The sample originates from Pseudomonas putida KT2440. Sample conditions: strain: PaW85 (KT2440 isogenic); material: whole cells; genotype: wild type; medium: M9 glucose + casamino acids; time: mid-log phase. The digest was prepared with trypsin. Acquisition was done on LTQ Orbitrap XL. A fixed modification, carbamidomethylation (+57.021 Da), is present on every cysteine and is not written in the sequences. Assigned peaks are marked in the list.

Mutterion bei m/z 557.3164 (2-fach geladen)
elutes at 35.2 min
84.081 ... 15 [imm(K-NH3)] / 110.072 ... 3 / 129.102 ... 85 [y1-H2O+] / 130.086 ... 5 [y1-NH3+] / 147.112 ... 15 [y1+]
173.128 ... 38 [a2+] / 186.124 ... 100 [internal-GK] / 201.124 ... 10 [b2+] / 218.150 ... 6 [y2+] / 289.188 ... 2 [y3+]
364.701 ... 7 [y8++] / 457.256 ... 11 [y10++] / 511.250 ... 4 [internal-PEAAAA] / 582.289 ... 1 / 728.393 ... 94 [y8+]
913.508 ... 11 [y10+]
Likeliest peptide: SLGKPEAAAAAK
Confidence: 0.90
Theoretical neutral mass: 1112.6190 Da
Precursor error: -0.7 ppm
Protein: Uncharacterized protein (PP_0673, Q88Q25)
Location: 47-58
Taxon: Pseudomonas putida
Neutral mass: 1112.618 Da